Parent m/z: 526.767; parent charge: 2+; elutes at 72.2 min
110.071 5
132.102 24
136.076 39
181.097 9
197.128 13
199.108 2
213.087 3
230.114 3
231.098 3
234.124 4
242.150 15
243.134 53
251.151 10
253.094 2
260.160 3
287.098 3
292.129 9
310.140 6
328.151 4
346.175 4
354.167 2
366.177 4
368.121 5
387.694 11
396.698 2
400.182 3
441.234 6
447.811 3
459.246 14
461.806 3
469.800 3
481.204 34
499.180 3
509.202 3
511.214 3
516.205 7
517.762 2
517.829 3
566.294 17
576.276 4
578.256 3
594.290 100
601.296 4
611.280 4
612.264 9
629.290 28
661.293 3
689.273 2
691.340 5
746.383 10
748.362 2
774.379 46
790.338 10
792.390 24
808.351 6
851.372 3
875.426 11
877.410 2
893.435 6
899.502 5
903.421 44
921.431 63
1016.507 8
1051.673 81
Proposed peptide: IHDDLPTEL - 99%
Modified residues: none
Formula: C46H73N11O17
Intensity explained: 62%
Protein match: Rho guanine nucleotide exchange factor 40 (ARHGEF40, Q8TER5)
Species: Homo sapiens
Measured neutral mass: 1051.519 Da
Interpreted peaks:
110.071,immonium H
132.102,y1
181.097,internal PT-H2O
199.108,internal PT
213.087,internal TE-H2O
231.098,internal TE
243.134,y2-H2O
251.151,b2
253.094,internal HD
310.140,internal PTE-H2O
328.151,internal PTE
346.175,b6^2+
366.177,b3
368.121,internal HDD
387.694,b7-H2O^2+
396.698,b7^2+
441.234,y4-H2O
459.246,y4
481.204,b4
517.762,parent-H2O^2+
566.294,a5
576.276,b5-H2O
594.290,b5
691.340,b6
774.379,b7-H2O
792.390,b7
893.435,a8
903.421,b8-H2O
921.431,b8

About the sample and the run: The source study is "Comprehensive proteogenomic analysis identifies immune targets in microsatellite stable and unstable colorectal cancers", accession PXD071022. This one is from Homo sapiens. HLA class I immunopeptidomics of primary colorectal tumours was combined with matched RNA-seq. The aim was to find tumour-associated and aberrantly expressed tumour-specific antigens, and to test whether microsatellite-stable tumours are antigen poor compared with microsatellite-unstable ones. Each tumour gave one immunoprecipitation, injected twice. Sample conditions: material: primary tumor tissue (colon); clinical group: colorectal adenocarcinoma; extract: HLA class I peptides (W6/32 immunoprecipitation). These are peptides measured without any protease digest. Measurements were performed with Orbitrap Ascend as the instrument.